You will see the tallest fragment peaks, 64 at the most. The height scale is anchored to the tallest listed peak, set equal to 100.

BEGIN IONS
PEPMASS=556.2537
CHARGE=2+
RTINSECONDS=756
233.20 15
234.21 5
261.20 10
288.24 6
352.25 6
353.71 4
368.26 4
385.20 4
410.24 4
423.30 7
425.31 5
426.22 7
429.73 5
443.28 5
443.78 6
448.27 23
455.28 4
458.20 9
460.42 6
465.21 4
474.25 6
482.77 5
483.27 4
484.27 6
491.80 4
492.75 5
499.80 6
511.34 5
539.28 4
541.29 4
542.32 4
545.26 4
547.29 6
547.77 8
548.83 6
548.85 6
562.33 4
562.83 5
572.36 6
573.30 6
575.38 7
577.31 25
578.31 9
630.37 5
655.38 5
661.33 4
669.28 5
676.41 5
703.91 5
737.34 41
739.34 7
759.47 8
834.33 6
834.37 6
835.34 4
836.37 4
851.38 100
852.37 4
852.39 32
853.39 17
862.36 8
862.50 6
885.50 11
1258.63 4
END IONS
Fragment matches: y2 +IR = 288.24; y3 +C[+57.0215] = 448.27; y4 +E = 577.31; y5 +C[+57.0215] = 737.34; y6 +N = 851.38; y6(2+) = 426.22; y7(2+) +L = 482.77; b2 +FL = 261.20; y6-NH3 = 834.37; a2 = 233.20; precursor-H2O(2+) = 547.29; y4+i = 578.31; y6+i = 852.37
Possible identities:
1. FLNC[+57.0215]EC[+57.0215]IR (confidence 99%)
Modifications: carbamidomethylation on C4 and carbamidomethylation on C6; Precursor error: -2.0 ppm; Matched intensity: 44%; Protein's organism: Saccharomyces cerevisiae; Stretches of unproven order: I7-R8

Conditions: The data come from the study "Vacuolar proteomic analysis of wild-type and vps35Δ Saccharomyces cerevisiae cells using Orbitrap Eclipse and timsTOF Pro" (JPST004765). The sample under study is from Saccharomyces cerevisiae. Vacuoles isolated from stationary-phase yeast cells; label-free LC-MS/MS acquired on Orbitrap Eclipse and timsTOF Pro for cross-validation. Sample conditions: strain: BY4741; material: isolated vacuoles; genotype: vps35 deletion; time: stationary phase. Digestion enzyme: trypsin. Low-resolution MS/MS; allow 0.5 m/z on fragment masses.